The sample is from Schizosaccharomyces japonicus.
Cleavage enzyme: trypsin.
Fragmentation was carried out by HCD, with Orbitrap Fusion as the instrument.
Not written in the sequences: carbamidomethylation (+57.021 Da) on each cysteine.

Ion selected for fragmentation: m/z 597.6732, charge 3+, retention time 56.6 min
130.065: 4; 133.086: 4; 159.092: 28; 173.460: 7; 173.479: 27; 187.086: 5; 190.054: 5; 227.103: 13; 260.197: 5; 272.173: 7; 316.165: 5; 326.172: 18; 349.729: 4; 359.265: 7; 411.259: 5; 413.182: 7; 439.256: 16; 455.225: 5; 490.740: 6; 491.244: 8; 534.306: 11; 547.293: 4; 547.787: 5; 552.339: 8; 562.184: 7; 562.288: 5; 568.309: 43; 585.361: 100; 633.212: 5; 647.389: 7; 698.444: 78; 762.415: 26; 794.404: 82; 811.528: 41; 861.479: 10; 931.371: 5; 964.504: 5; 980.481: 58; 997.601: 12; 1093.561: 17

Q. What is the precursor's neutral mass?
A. Evaluating 3 × (m/z − 1.00728) gives 1789.998 Da.

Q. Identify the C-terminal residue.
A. Lysine [K].

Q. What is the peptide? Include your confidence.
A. KPNDIPEWILPEVIK 99%

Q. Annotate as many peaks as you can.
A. y5+ at 585.361 | b7+ at 794.404 | y6+ at 698.444 | b8+ at 980.481 | b5+ at 568.309 | y7+ at 811.528 | imm(W) at 159.092 | internal-DIP at 326.172 | b9+ at 1093.561 | internal-LPEV at 439.256 | internal-PE at 227.103 | y8+ at 997.601 | y3+ at 359.265 | internal-PEW at 413.182 | b8++ at 490.740 | b4+ at 455.225 | y2+ at 260.197 | b9++ at 547.293 | y6++ at 349.729